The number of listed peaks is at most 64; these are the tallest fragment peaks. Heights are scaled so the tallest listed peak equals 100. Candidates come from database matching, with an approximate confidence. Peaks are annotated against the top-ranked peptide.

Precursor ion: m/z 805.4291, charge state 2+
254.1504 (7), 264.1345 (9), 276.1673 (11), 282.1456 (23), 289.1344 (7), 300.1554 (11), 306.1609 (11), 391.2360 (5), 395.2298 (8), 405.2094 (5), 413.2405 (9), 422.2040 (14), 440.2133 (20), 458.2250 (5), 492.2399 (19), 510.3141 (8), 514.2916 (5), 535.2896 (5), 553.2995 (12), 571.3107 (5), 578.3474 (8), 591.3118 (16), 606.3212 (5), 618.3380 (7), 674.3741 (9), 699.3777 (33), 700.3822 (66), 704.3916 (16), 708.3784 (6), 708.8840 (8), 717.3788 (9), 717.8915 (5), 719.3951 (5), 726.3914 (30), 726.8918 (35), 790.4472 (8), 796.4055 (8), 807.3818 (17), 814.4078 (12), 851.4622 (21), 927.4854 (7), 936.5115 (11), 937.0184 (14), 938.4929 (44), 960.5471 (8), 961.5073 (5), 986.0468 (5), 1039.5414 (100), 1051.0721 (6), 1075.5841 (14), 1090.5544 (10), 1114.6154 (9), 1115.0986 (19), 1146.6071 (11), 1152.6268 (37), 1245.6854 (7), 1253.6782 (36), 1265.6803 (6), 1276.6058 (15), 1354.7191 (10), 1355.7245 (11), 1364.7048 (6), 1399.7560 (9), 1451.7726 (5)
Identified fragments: 276.1673 is y2 | 405.2094 is y3 | 492.2399 is y4 | 591.3118 is y5 | 704.3916 is y6 | 851.4622 is y7 | 938.4929 is y8 | 1039.5414 is y9 | 1152.6268 is y10 | 1253.6782 is y11 | 1354.7191 is y12 | 1451.7726 is y13 | 726.3914 is y13(2+) | 458.2250 is b5 | 571.3107 is b6 | 618.3380 is y11-H2O(2+) | 717.3788 is y13-H2O(2+) | 440.2133 is b5-H2O | 553.2995 is b6-H2O | 282.1456 is internal PTT-H2O | 300.1554 is internal PTT | 413.2405 is internal PTTI | 726.8918 is y13(2+) iso1 | 1355.7245 is y12 iso1
Plausible peptides:
#1 ASPTTITSFLVSETR, probability 0.99
Molecular formula: C70H116N18O25
Calculated mass: 1608.8359 Da
Share of listed intensity explained: 53%
Bonds covered: 12 of 14
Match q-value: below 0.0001
From protein: NAD glycohydrolase translocation F5/8 type C domain-containing protein (MXAN_2312, Q1D9Z1)
Position in protein: 482-496
Neutral mass: 1608.844 Da
Residues the ladder does not order: A1-S2, T14-R15

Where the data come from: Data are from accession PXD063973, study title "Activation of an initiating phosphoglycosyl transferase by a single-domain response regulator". The biological material was derived from Myxococcus xanthus DK 1622. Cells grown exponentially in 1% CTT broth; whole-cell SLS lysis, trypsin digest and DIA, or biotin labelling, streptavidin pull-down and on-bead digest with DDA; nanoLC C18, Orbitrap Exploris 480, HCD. Recorded for this sample: strain: DK1622 background; material: cells. Digestion: trypsin. Instrument: Orbitrap Exploris 480 (fragmentation by HCD).